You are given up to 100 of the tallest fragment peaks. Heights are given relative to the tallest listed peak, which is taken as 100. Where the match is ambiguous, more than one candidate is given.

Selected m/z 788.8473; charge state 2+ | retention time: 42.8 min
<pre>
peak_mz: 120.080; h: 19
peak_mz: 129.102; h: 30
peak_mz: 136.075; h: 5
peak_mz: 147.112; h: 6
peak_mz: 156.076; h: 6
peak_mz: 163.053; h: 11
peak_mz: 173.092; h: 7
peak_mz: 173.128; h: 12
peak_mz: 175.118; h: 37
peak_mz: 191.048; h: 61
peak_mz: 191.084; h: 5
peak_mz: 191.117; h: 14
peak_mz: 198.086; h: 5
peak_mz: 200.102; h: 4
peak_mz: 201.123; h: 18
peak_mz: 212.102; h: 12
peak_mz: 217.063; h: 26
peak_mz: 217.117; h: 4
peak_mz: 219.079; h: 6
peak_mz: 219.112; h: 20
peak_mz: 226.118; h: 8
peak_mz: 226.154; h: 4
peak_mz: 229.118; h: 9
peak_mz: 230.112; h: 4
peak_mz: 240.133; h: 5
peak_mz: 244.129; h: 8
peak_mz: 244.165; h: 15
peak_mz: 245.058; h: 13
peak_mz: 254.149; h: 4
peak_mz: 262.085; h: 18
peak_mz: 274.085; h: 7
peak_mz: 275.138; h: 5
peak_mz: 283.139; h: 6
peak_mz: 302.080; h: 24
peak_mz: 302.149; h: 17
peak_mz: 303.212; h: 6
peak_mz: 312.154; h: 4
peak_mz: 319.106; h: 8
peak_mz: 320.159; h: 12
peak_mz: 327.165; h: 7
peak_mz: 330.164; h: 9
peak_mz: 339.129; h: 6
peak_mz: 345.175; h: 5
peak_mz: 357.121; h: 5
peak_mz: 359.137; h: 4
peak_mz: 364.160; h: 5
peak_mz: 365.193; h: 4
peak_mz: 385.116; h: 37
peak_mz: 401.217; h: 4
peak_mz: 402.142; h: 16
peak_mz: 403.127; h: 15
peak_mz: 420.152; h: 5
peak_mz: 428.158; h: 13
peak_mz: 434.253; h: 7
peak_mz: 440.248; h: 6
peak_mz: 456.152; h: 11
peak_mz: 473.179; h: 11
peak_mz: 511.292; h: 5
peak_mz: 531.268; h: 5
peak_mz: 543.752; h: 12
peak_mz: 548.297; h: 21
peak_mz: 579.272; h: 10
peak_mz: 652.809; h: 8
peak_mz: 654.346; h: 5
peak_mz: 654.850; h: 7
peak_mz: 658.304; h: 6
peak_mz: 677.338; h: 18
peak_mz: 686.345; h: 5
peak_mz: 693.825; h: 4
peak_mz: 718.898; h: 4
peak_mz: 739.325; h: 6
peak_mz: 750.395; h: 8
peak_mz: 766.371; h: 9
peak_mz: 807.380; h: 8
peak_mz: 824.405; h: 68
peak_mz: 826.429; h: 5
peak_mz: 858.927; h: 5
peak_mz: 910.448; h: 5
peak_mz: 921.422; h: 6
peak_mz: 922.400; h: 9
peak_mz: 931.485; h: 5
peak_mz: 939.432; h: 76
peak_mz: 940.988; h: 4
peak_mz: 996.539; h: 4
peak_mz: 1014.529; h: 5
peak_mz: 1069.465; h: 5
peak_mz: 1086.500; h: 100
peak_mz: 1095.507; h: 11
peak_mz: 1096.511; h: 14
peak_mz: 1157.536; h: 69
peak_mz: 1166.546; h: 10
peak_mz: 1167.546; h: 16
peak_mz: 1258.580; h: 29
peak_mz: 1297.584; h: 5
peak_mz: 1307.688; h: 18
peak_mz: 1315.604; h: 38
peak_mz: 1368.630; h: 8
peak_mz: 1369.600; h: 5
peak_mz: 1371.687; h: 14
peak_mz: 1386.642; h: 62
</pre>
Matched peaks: 120.080 -> F immonium, 163.053 -> a1, 173.092 -> int TA, 175.118 -> y1, 191.048 -> b1, 191.117 -> int AF-CO, 198.086 -> b2-CH4SO, 212.102 -> int AGT-H2O, 219.112 -> int AF, 230.112 -> int AGT, 262.085 -> b2, 302.149 -> int TAF-H2O, 303.212 -> y2, 319.106 -> b3, 320.159 -> int TAF, 402.142 -> b4-H2O, 420.152 -> b4, 434.253 -> y3, 473.179 -> b5-H2O, 531.268 -> y4-NH3, 543.752 -> y8 2+, 548.297 -> y4, 579.272 -> y9 2+, 658.304 -> y11 2+, 677.338 -> y5, 693.825 -> y12 2+, 807.380 -> y6-NH3, 824.405 -> y6, 921.422 -> y7-H2O, 922.400 -> y7-NH3, 939.432 -> y7, 1069.465 -> y8-NH3, 1086.500 -> y8, 1157.536 -> y9, 1258.580 -> y10, 1297.584 -> y11-H2O, 1315.604 -> y11, 1368.630 -> y12-H2O, 1386.642 -> y12
Peptide call: (+43.01)-M(+15.99)AGTAFDFENMKR
Conf.: 99%
Modified residues: carbamylation on the N-terminus and oxidation on M1; Chemical formula: C66H101N19O22S2; Calculated monoisotopic mass: 1575.6810 Da; Explained intensity: 61%; Protein: Rab GDP dissociation inhibitor alpha (GDI1, P31150); Measured neutral mass: 1575.680 Da

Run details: This sample is of Homo sapiens origin. Protein cleavage by trypsin. These are HCD spectra.